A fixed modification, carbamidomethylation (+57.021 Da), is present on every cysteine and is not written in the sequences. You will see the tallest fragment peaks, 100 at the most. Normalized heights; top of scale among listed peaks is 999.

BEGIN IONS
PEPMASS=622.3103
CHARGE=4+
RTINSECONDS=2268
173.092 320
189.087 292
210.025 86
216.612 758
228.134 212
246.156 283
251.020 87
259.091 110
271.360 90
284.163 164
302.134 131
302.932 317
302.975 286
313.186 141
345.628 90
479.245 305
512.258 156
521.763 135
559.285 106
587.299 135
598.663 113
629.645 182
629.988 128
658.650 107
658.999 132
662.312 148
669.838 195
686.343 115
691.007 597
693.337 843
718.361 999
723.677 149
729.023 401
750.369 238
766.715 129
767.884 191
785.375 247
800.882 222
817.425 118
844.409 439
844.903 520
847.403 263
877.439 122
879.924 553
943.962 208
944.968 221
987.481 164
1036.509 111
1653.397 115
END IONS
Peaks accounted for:
y6 662.312
y11^2 587.299
y13^2 693.337
y14^2 750.369
y15^2 800.882
y16^2 844.409
y17^2 879.924
y18^2 943.962
y18^3 629.645
y19^2 987.481
y19^3 658.650
y20^3 691.007
y21^3 729.023
y22^3 766.715
b2 189.087
b17^2 877.439
b3-18 284.163
IN internal 228.134
PSK internal 313.186
y16^2 iso1 844.903
Sequence: STINPSKASTNPDRVQGAGGQNMR
Match confidence: 99%
Could also be: nothing close
Modifications: none | Intensity explained: 48% | Cleavages seen: 13 of 23 | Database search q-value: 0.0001 | Protein: Nucleolar GTP-binding protein 2 (GNL2, Q13823) | Position in protein: 10-33 | Taxon: Homo sapiens | Order not shown by the fragments: S1-T2, P12-D13, R14-G17, G19-R24

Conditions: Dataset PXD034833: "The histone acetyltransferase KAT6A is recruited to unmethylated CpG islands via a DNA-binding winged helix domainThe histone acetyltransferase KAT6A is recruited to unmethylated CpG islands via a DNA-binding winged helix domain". Sampled organism(s): Homo sapiens. Sample conditions: strain: HEK293; material: cells; extract: FLAG immunoprecipitation. Digested with trypsin. Recorded with HCD fragmentation (instrument: Q Exactive HF).